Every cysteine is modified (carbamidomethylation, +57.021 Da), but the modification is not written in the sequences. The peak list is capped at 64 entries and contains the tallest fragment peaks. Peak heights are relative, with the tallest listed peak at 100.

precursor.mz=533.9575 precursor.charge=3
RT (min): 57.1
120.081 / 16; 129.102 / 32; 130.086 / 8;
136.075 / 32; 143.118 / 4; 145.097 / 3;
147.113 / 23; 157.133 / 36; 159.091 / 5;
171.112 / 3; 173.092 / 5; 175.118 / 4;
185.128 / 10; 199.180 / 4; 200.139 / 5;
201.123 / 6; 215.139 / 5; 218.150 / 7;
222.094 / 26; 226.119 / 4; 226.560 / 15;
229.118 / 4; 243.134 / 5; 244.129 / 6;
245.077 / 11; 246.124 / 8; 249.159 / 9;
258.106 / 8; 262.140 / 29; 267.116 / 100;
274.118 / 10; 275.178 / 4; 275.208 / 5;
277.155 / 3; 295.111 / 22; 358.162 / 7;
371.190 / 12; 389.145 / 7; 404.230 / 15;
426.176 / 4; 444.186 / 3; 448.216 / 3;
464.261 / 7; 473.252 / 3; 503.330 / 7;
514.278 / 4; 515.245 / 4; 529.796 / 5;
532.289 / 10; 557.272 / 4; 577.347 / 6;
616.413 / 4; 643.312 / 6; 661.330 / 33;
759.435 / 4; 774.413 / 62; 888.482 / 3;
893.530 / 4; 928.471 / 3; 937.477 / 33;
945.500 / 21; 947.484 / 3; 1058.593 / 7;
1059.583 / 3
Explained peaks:
129.10 → y1-H2O
130.09 → y1-NH3
147.11 → y1
157.13 → a2
185.13 → b2
275.21 → y2
358.16 → LED internal
371.19 → QEI internal
473.25 → y8(2+)
529.80 → y9(2+)
759.44 → y6
888.48 → y7
928.47 → y8-NH3
945.50 → y8
1058.59 → y9
Top hit: ALEDLLGENQEIKK
Probability: 99%
Molecular formula: C69H118N18O25; Monoisotopic mass: 1598.8516 Da; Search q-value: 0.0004; Protein's organism: Fervidobacterium pennivorans; Observed mass: 1598.851 Da; Residues the ladder does not order: A1-L2, E3-L5, N9-I12

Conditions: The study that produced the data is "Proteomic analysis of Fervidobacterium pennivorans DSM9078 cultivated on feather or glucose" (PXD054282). Organism(s): Fervidobacterium pennivorans DSM 9078. Conditions of this sample: strain: DSM 9078; genome: CP003260. Digestion: trypsin. The instrument used was Orbitrap Exploris 480.